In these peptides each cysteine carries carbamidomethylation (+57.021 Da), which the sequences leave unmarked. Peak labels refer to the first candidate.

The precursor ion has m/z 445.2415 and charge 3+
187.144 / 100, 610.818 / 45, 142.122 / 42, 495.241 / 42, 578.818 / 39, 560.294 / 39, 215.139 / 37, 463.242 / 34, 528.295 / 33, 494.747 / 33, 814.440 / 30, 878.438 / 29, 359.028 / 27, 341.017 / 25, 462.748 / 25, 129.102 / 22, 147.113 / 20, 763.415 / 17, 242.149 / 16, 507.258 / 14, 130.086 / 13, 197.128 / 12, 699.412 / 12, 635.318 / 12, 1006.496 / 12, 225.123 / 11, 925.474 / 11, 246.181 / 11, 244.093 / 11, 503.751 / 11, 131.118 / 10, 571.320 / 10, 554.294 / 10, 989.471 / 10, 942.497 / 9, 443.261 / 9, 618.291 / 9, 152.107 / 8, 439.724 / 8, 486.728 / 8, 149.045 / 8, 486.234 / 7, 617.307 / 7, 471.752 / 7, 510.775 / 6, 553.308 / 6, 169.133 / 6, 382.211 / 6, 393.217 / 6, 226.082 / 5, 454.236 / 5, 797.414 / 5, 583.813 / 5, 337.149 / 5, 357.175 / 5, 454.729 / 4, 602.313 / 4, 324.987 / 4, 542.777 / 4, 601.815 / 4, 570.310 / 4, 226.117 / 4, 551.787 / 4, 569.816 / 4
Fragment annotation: y(1)-H2O at 129.102, y(1)-NH3 at 130.086, y(1) at 147.113, a(2) at 187.144, b(2)-H2O at 197.128, b(2) at 215.139, int. LQ at 242.149, int. QD at 244.093, y(2) at 246.181, int. LQD at 357.175, y(6)^2 at 382.211, y(3) at 393.217, y(7)^2 at 439.724, y(4)-CH4SO at 443.261, y(8)-CH4SO^2 at 471.752, y(8)-H2O^2 at 494.747, y(8)-NH3^2 at 495.241, y(8)^2 at 503.751, y(4) at 507.258, y(9)-CH4SO^2 at 528.295, y(9)-NH3^2 at 551.787, y(9)^2 at 560.294, y(5)-CH4SO at 571.320, y(10)-CH4SO^2 at 578.818, y(10)-H2O^2 at 601.815, y(10)-H2O^2 iso1 at 602.313, y(10)^2 at 610.818, y(5)-NH3 at 618.291, y(5) at 635.318, y(6)-CH4SO at 699.412, y(6) at 763.415, y(7)-CH4SO at 814.440, y(7) at 878.438, y(8)-CH4SO at 942.497, y(8)-NH3 at 989.471, y(8) at 1006.496
ID: ITLQDKQNM(+15.99)VK - 0.99
Modified residues: oxidation on M9 | Formula: C56H100N16O19S | Mass error: -3.3 ppm | Intensity explained: 70% | Bonds covered: 10 of 10 | Source protein: Sorting nexin-9 (SNX9, Q9Y5X1) | Measured neutral mass: 1332.703 Da

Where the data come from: The sample analysed here came from Homo sapiens. Peptides were produced with trypsin as the protease. Method used for fragmentation: HCD.